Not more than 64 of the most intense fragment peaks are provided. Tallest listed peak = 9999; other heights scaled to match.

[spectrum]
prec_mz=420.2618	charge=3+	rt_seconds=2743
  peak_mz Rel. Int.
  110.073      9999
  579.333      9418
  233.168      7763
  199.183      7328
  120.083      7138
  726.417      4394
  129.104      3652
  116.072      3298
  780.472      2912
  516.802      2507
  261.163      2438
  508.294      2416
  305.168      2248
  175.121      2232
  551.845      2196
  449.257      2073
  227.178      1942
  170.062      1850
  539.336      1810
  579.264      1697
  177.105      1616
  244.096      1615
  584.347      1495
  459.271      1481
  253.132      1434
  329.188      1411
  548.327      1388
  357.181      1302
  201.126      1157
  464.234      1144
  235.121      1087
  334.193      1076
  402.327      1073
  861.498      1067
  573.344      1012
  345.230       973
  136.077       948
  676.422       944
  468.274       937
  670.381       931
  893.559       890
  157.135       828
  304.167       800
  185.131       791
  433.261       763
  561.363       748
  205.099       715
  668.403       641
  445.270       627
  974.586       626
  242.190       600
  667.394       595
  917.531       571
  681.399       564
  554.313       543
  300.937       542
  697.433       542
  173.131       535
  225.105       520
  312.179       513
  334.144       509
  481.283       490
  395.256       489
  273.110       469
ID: IIAGDIKVPVHP (firm)
Chemical formula: C59H99N15O15
Precursor error: +15.1 ppm
Explained intensity: 33%
Bond coverage: 9 of 11
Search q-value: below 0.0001
Order not shown by the fragments: G4-D5, P9-V10
Matched peaks:
110.073	immonium H
116.072	y1
199.183	a2
227.178	b2
235.121	y2-H2O
244.096	internal-AGD
253.132	y2
334.193	y3-H2O
357.181	internal-IAGD
395.256	y7(2+)
433.261	internal-VPVH
449.257	y4
481.283	y9(2+)
516.802	y10(2+)
548.327	y5
573.344	y11(2+)
676.422	y6

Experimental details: The sample: material: bacterial cells; medium: meat simulation medium; time: exponential growth phase. Protein cleavage by trypsin. Instrument: Q Exactive HF-X (fragmentation by HCD).